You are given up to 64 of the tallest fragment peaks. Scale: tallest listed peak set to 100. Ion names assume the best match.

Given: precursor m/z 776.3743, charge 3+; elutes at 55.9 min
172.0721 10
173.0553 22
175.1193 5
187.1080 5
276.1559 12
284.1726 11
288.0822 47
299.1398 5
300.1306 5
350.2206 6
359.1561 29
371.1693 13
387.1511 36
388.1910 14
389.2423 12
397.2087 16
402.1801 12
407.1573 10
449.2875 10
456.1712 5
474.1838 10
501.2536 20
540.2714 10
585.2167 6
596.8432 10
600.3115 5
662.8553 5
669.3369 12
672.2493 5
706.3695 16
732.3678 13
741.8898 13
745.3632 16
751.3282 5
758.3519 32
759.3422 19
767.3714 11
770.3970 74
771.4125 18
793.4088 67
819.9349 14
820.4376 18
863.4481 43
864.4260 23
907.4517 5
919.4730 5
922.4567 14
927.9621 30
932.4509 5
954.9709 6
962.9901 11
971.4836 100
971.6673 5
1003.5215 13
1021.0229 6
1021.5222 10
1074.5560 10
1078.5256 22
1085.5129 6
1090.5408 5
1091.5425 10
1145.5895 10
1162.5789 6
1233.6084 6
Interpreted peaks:
284.1726,y2
662.8553,y11 2+
706.3695,y12 2+
741.8898,y13 2+
770.3970,y14 2+
819.9349,y15 2+
820.4376,y15 2+ M+1
863.4481,y16 2+
927.9621,y17 2+
971.4836,y18 2+
1021.0229,y19 2+
1021.5222,y19 2+ M+1
1078.5256,y20 2+
Possible sequences:
#1 [Acetyl]-EDVSESVGASGQRPVFC[Carbamidomethyl]PVHK | 0.99
Chemical formula: C99H155N29O34S | Precursor error: -0.1 ppm | Explained intensity: 35% | Bond coverage: 11 of 20 | Stretches of unproven order: G11-V19, H20-K21

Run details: The sample derives from Homo sapiens. Recorded for this sample: strain: U2OS; treatment: hydroxyurea; time: 24 h; extract: His10-SUMO-2 conjugate purification (denaturing). Protease used: trypsin. The fragments were produced by HCD.